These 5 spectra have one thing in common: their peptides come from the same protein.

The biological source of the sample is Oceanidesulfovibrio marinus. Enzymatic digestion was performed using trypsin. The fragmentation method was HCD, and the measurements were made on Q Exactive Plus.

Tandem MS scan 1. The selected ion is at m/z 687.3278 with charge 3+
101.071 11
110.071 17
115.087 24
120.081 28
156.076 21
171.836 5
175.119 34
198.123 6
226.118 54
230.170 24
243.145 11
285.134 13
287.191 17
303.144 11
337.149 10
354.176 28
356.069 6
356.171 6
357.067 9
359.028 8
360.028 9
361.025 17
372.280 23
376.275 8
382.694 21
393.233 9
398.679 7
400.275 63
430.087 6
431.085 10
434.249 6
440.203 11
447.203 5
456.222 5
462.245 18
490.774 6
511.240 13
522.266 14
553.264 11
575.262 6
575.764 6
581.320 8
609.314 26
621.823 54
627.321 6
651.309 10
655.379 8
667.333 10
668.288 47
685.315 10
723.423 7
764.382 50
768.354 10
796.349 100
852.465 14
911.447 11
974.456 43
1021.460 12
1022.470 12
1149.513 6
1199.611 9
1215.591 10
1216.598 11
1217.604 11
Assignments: 156.076 -> y1 +H; 303.144 -> y2 +F; 440.203 -> y3 +H; 511.240 -> y4 +A; 667.333 -> y6 +GV; 764.382 -> y7 +P; 382.694 -> y7 2+; 911.447 -> y8 +F; 393.233 -> b1 +[TMT6plex]-Y; 553.264 -> b2 +C[Carbamidomethyl]; 668.288 -> b3 +D; 796.349 -> b4 +Q; 1021.460 -> b6 +PQ; 1149.513 -> b7 +Q; 285.134 -> y2-H2O; 768.354 -> a4; 354.176 -> int(QPQ); 356.171 -> int(AHF); 462.245 -> int(PGVAH); 609.314 -> int(PGVAHF); 101.071 -> Imm-Q; 110.071 -> Imm-H; 120.081 -> Imm-F; 230.170 -> whole tag; 1022.470 -> b6 13C
Best hit: [TMT6plex]-YC[Carbamidomethyl]DQPQQFPGVAHFH (confident)

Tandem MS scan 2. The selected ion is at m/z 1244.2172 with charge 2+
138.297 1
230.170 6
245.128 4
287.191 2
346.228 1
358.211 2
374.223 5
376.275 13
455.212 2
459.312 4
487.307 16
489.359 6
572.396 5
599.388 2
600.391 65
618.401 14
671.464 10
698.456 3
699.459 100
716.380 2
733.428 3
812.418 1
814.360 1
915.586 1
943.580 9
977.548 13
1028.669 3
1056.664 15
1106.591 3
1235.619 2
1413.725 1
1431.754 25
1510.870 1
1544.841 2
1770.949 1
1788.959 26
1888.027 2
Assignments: 376.275 -> y1 +K[TMT6plex]; 489.359 -> y2 +I; 618.401 -> y3 +E; 733.428 -> y4 +D; 977.548 -> y6 +PF; 1106.591 -> y7 +E; 1431.754 -> y10 +PVE; 716.380 -> y10 2+; 1544.841 -> y11 +I; 1788.959 -> y13 +PF; 1888.027 -> y14 +V; 287.191 -> b1 +[TMT6plex]-G; 374.223 -> b2 +S; 487.307 -> b3 +L; 600.391 -> b4 +L; 699.459 -> b5 +V; 943.580 -> b7 +PF; 1056.664 -> b8 +I; 1510.870 -> b12; 1770.949 -> y13-H2O; 346.228 -> a2; 459.312 -> a3; 572.396 -> a4; 671.464 -> a5; 915.586 -> a7; 1028.669 -> a8; 245.128 -> int(PF); 358.211 -> int(PFI); 455.212 -> int(PVEE); 230.170 -> whole tag
Best hit: [TMT6plex]-GSLLVPFIPVEEPFDEIK[TMT6plex] (confident)

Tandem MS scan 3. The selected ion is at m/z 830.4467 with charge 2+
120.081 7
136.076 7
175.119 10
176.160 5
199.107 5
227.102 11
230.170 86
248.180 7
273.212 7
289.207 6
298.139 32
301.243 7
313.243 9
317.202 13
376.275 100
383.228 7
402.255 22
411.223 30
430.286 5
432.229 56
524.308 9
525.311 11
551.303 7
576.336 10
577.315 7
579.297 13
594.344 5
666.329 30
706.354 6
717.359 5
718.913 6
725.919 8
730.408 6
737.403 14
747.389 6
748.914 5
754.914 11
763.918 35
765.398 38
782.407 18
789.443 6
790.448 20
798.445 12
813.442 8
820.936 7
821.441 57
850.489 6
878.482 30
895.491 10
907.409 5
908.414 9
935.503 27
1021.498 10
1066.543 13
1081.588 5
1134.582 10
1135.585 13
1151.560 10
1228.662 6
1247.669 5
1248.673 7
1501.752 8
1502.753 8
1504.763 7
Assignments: 376.275 -> y1 +K[TMT6plex]; 594.344 -> y2 +W[Dioxidation]; 782.407 -> y4 +GM; 895.491 -> y5 +I; 1081.588 -> y7 +SV; 1228.662 -> y8 +F; 317.202 -> b1 +[TMT6plex]-S; 432.229 -> b2 +D; 579.297 -> b3 +F; 666.329 -> b4 +S; 765.398 -> b5 +V; 878.482 -> b6 +I; 935.503 -> b7 +G; 1066.543 -> b8 +M; 576.336 -> y2-H2O; 577.315 -> y2-NH3; 747.389 -> b5-H2O; 289.207 -> a1; 551.303 -> a3; 737.403 -> a5; 850.489 -> a6; 821.441 -> precursor-H2O 2+; 120.081 -> Imm-F; 230.170 -> whole tag
Best hit: [TMT6plex]-SDFSVIGMW[Dioxidation]K[TMT6plex] (probable)

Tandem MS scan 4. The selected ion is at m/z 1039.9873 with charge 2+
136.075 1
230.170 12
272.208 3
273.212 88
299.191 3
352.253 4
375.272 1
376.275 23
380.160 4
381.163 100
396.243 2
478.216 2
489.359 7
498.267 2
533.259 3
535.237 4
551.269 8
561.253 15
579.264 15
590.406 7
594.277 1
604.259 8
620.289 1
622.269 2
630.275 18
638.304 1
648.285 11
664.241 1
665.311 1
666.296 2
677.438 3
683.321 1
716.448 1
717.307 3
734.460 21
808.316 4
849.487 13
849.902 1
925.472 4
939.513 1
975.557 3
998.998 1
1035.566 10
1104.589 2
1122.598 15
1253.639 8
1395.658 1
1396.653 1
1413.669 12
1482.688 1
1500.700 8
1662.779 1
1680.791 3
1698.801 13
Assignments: 376.275 -> y1 +K[TMT6plex]; 489.359 -> y2 +L; 590.406 -> y3 +T; 677.438 -> y4 +S; 734.460 -> y5 +G; 849.487 -> y6 +D; 1035.566 -> y7 +W; 1122.598 -> y8 +S; 1253.639 -> y9 +M; 1413.669 -> y10 +C[Carbamidomethyl]; 1500.700 -> y11 +S; 1698.801 -> y13 +PT; 849.902 -> y13 2+; 381.163 -> b1 +[TMT6plex]-C[Trioxidation]; 478.216 -> b2 +P; 579.264 -> b3 +T; 666.296 -> b4 +S; 716.448 -> y5-H2O; 1104.589 -> y8-H2O; 1395.658 -> y10-H2O; 1396.653 -> y10-NH3; 1482.688 -> y11-H2O; 1680.791 -> y13-H2O; 561.253 -> b3-H2O; 648.285 -> b4-H2O; 808.316 -> b5-H2O; 551.269 -> a3; 638.304 -> a4; 664.241 -> int(PTSC[Carbamidomethyl]MS); 230.170 -> whole tag
Best hit: [TMT6plex]-C[Trioxidation]PTSC[Carbamidomethyl]MSWDGSTLK[TMT6plex] (probable)

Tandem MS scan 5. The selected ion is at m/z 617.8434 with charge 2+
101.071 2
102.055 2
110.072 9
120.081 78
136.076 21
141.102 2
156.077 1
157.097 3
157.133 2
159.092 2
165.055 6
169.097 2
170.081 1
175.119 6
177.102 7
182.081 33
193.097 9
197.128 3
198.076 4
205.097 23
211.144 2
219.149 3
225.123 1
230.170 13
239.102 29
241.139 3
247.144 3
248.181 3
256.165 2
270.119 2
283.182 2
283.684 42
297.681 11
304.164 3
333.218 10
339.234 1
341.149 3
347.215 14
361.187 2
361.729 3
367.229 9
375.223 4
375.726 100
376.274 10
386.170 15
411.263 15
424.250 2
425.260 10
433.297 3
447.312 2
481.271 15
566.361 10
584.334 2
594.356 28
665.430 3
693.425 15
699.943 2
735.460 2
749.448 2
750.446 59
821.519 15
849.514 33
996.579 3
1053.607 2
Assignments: 182.081 -> y1 +Y; 239.102 -> y2 +G; 386.170 -> y3 +F; 367.229 -> b1 +[TMT6plex]-H; 424.250 -> b2 +G; 481.271 -> b3 +G; 594.356 -> b4 +I; 693.425 -> b5 +V; 347.215 -> b5 2+; 750.446 -> b6 +G; 375.726 -> b6 2+; 849.514 -> b7 +V; 425.260 -> b7 2+; 996.579 -> b8 +F; 1053.607 -> b9 +G; 339.234 -> a1; 566.361 -> a4; 665.430 -> a5; 821.519 -> a7; 157.097 -> int(VG); 177.102 -> int(FG-CO); 205.097 -> int(FG); 219.149 -> int(VF-CO); 247.144 -> int(VF); 256.165 -> int(VGV); 304.164 -> int(GVF); 361.187 -> int(GVFG); 110.072 -> Imm-H; 120.081 -> Imm-F; 136.076 -> Imm-Y; 230.170 -> whole tag
Best hit: [TMT6plex]-HGGIVGVFGY (confident)

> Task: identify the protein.
Dissimilatory-type sulfite reductase subunit alpha (dsrA, A0A6P1ZMT0).

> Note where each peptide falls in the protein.
HGGIVGVFGY (67-76), YCDQPQQFPGVAHFH (84-98), SDFSVIGMWK (232-241), CPTSCMSWDGSTLK (284-297), GSLLVPFIPVEEPFDEIK (342-359).

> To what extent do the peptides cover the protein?
15% of the protein: 67 of 437 residues.